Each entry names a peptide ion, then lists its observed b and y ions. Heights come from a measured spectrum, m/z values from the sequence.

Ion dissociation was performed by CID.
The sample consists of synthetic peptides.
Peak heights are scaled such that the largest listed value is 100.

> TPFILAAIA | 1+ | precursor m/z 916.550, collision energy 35
459.260 2 b4
572.344 4 b5
643.381 10 b6
714.419 45 b7
827.503 100 b8

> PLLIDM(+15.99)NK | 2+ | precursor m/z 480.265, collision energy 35
211.144 45 b2
261.156 6 y2
324.228 28 b3
375.197 2 y6²⁺
408.191 18 y3
431.739 2 y7²⁺
437.312 29 b4
523.218 25 y4
552.339 13 b5
636.302 50 y5
699.375 1 b6
749.386 100 y6
813.417 1 b7
862.470 13 y7

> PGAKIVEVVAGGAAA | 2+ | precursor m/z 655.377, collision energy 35
226.119 4 b3
289.151 3 y4
346.172 10 y5
354.214 8 b4
397.742 1 b8²⁺
417.209 20 y6
447.276 5 b9²⁺
467.298 10 b5
482.795 6 b10²⁺
511.306 28 b11²⁺
516.278 34 y7
539.816 25 b12²⁺
542.822 4 y12²⁺
566.366 33 b6
575.335 100 b13²⁺
578.340 8 y13²⁺
606.851 14 y14²⁺
610.854 54 b14²⁺
615.346 18 y8
695.409 56 b7
744.389 28 y9
794.477 61 b8
843.457 32 y10
893.545 67 b9
956.541 3 y11
964.583 38 b10
1021.604 9 b11
1078.625 6 b12
1149.663 6 b13

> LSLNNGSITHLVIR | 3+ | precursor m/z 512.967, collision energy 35
201.123 9 b2
319.211 2 y5²⁺
369.735 3 y6²⁺
387.271 2 y3
426.277 3 y7²⁺
428.250 3 b4
469.793 6 y8²⁺
498.303 14 y9²⁺
500.355 4 y4
542.293 8 b5
555.325 19 y10²⁺
575.814 1 b11²⁺
612.346 27 y11²⁺
637.414 2 y5
668.888 100 y12²⁺
686.347 1 b7
712.404 56 y13²⁺
738.462 2 y6

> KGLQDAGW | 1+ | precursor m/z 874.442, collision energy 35
262.119 2 y2
299.208 6 b3
333.156 2 y3
427.266 20 b4
448.183 4 y4
542.293 100 b5
576.241 13 y5
613.330 68 b6
670.352 58 b7
689.325 11 y6
746.347 15 y7

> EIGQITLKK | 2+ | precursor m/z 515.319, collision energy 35
394.255 43 y7²⁺
450.797 71 y8²⁺
489.340 43 y4
602.424 29 y5
787.504 100 y7

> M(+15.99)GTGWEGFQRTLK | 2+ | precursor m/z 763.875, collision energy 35
517.346 22 y4
611.322 22 y10²⁺
634.280 22 b11²⁺
645.404 22 y5
661.846 22 y11²⁺
678.255 11 b6
690.357 22 y12²⁺
735.277 11 b7
849.494 100 y7
978.537 44 y8
1221.637 11 y10
1380.636 22 b12

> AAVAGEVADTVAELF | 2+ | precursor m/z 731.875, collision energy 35
279.170 22 y2
313.187 4 b4
408.213 3 y3
479.250 6 y4
499.251 12 b6
578.318 6 y5
598.320 14 b7
669.357 17 b8
679.366 16 y6
784.384 8 b9
794.393 8 y7
865.430 12 y8
885.431 7 b10
964.499 9 y9
984.500 16 b11
1055.537 12 b12
1150.563 3 y11
1184.579 100 b13
1221.600 4 y12
1297.663 8 b14

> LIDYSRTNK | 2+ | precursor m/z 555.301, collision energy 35
227.175 17 b2
261.156 2 y2
342.202 19 b3
362.203 3 y3
384.704 18 y6²⁺
425.227 2 b7²⁺
442.217 58 y7²⁺
482.248 4 b8²⁺
498.759 35 y8²⁺
505.266 4 b4
518.305 6 y4
605.337 20 y5
748.399 4 b6
768.400 32 y6
849.446 5 b7
883.427 100 y7
963.489 11 b8
996.511 3 y8

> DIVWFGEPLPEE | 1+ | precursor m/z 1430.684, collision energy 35
514.266 2 b4
584.293 49 y5
661.334 7 b5
713.335 2 y6
770.357 22 y7
847.398 25 b7
917.425 18 y8
944.451 11 b8
1057.535 100 b9
1103.504 40 y9
1154.588 5 b10
1202.573 10 y10
1283.631 43 b11

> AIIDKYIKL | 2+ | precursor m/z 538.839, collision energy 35
185.128 22 b2
260.197 21 y2
298.213 6 b3
332.723 2 y5²⁺
373.281 5 y3
390.237 4 y6²⁺
413.239 8 b4
446.779 100 y7²⁺
473.292 14 b8²⁺
503.321 15 y8²⁺
664.439 19 y5
704.398 9 b6
779.466 38 y6
817.482 58 b7
892.550 67 y7
945.577 6 b8

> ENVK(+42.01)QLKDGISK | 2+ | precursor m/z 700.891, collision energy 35
234.145 45 y2
244.093 12 b2
324.190 2 y6²⁺
343.161 8 b3
347.229 4 y3
377.708 1 b6²⁺
380.732 3 y7²⁺
404.250 100 y4
441.756 3 b7²⁺
444.761 2 y8²⁺
513.267 17 b4
519.277 61 y5
527.780 6 b9²⁺
529.814 40 y9²⁺
579.348 63 y10²⁺
584.322 9 b10²⁺
627.838 9 b11²⁺
636.370 51 y11²⁺
641.325 18 b5
647.372 71 y6
754.409 29 b6
760.456 72 y7
882.504 9 b7
888.515 69 y8
997.531 84 b8
1054.553 7 b9
1058.620 77 y9
1157.689 8 y10
1167.637 65 b10
1254.669 23 b11
1271.732 2 y11

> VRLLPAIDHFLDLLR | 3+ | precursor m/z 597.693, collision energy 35
175.119 2 y1
256.177 3 b2
288.203 2 y2
290.202 1 b5²⁺
325.721 1 b6²⁺
369.261 2 b3
382.263 2 b7²⁺
401.287 52 y3
439.777 2 b8²⁺
457.266 49 y7²⁺
482.345 19 b4
508.306 96 b9²⁺
514.780 18 y8²⁺
516.314 31 y4
571.322 3 y9²⁺
579.398 1 b5
581.840 10 b10²⁺
629.398 95 y5
638.382 9 b11²⁺
650.435 34 b6
655.367 18 y11²⁺
695.896 43 b12²⁺
711.909 4 y12²⁺
752.438 10 b13²⁺
763.519 31 b7
768.451 7 y13²⁺
776.466 92 y6
808.980 10 b14²⁺
878.546 100 b8
913.525 13 y7
1015.605 5 b9
1028.552 11 y8